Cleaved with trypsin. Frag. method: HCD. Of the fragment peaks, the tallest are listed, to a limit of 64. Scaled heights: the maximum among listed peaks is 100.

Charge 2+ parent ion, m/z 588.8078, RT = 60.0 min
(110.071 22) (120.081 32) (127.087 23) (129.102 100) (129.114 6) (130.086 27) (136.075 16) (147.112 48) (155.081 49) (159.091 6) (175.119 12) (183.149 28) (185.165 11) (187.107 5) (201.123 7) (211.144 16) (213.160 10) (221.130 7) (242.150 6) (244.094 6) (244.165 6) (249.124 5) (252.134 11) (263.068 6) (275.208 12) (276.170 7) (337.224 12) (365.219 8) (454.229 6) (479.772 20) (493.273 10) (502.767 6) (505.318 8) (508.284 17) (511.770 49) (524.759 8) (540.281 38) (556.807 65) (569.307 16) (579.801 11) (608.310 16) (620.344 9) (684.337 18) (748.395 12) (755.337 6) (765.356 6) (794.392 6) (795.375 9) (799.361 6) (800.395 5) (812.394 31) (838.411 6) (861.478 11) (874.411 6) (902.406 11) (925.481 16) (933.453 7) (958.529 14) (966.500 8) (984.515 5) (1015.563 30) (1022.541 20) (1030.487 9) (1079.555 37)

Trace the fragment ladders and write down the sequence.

The neutral mass calculated from the precursor m/z 588.8078 and charge 2+ is 1175.601 Da.

y ions, from the C-terminus, starting at water plus a proton (19.018):
y1 147.112: +128.094 = K
y2 275.208: +128.096 = K
y4 569.307: +294.099 = a gap consistent with F + M(+15.99), or M + Y
y5 684.337: +115.030 = D
y6 812.394: +128.057 = Q
y7 925.481: +113.087 = L/I
y8 1022.541: +97.060 = P
y9 1079.555: +57.014 = G
Subtract the last y ion from the whole peptide (MH+): 97.05 = P

Reading the b ions from the N-terminus, with a proton (1.007) as the start:
b2 155.081: +154.074 = a gap consistent with G + P
b3 252.134: +97.053 = P
b4 365.219: +113.085 = L/I
b5 493.273: +128.054 = Q
b6 608.310: +115.037 = D
b7 755.337: +147.027 = M(+15.99)
b8 902.406: +147.069 = F
What is left from the last b ion to MH+ less water: 256.19 = perhaps K + K

The matched peptide is PGPLQDM(ox)FKK, calculated mass 1175.601 Da. These steps cannot tell L from I.

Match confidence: 99%
Peak annotations:
* 120.081 = imm. F
* 127.087 = a2
* 129.102 = y1-18
* 130.086 = y1-17
* 147.112 = y1
* 155.081 = b2
* 183.149 = internal PL-28
* 211.144 = internal PL
* 242.150 = internal LQ
* 244.094 = internal QD
* 252.134 = b3
* 263.068 = internal DM(ox)
* 275.208 = y2
* 276.170 = internal FK
* 337.224 = a4
* 365.219 = b4
* 454.229 = internal PLQD
* 479.772 = y8-64^2
* 493.273 = b5
* 502.767 = y8-18^2
* 508.284 = y9-64^2
* 511.770 = y8^2
* 540.281 = y9^2
* 556.807 = prec-64^2
* 569.307 = y4
* 579.801 = prec-18^2
* 608.310 = b6
* 684.337 = y5
* 748.395 = y6-64
* 755.337 = b7
* 794.392 = y6-18
* 795.375 = y6-17
* 812.394 = y6
* 838.411 = b8-64
* 861.478 = y7-64
* 874.411 = a8
* 902.406 = b8
* 925.481 = y7
* 958.529 = y8-64
* 966.500 = b9-64
* 1022.541 = y8
* 1079.555 = y9